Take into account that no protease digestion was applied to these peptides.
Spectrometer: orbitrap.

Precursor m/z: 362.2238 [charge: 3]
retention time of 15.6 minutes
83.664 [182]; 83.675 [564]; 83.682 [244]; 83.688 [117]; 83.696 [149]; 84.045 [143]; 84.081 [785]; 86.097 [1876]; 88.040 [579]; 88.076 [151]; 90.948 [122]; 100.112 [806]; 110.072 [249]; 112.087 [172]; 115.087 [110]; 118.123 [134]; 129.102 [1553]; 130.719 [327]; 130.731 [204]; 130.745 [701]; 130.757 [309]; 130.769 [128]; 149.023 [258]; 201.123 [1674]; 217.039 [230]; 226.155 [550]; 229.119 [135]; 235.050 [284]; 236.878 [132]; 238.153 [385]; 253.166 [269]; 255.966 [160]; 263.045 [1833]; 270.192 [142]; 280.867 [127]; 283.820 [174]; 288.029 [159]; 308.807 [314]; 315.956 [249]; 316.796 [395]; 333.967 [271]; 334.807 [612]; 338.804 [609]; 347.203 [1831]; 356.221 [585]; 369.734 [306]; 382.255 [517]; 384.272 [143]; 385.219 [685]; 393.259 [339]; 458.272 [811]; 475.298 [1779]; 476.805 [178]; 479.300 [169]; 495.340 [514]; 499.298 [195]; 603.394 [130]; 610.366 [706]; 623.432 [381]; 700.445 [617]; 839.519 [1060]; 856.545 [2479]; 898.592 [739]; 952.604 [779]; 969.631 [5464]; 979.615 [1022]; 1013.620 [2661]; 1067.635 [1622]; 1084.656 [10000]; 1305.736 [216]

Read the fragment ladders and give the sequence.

The precursor ion (m/z 362.2238, charge 3+) has a neutral mass of 1083.650 Da.

y ladder from the C-terminus, baseline water + proton = 19.018:
y? 347.203: +328.185 = a gap, not read here
y? 475.298: +128.095 = K
y? 603.394: +128.096 = K
y? 700.445: +97.051 = P
y? 856.545: +156.100 = R
y? 969.631: +113.086 = L/I
MH+ - last y ion: 115.03 = D

For the b series, read from the N-terminus and start from a proton (1.007):
b2 229.119: +228.112 = a gap, perhaps D + L/I, or E + V, or M + P
b3 385.219: +156.100 = R
b5 610.366: +225.147 = a gap, perhaps K + P

The steps fix DLRPKK{328.185}, where a mass stands for residues that they leave open. Mass does not tell L from I, so L stands for either.

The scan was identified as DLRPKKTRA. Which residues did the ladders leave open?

The gap of 328.185 is TRA, calculated 328.186.
The peptide's calculated mass is 1083.651 Da.

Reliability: confident
Peak identities: imm(K-NH3) = 84.081 | imm(L/I) = 86.097 | a1 = 88.040 | imm(R-NH3) = 112.087 | a2 = 201.123 | int PK = 226.155 | b2 = 229.119 | y4++ = 238.153 | int LR = 270.192 | y3 = 347.203 | p-H2O+++ = 356.221 | b6++ = 369.734 | int RPK = 382.255 | b3 = 385.219 | y4-NH3 = 458.272 | y4 = 475.298 | y8-NH3++ = 476.805 | int LRPK = 495.340 | y5 = 603.394 | b5 = 610.366 | y6 = 700.445 | y7 = 856.545 | y8-NH3 = 952.604 | y8 = 969.631 | p = 1084.656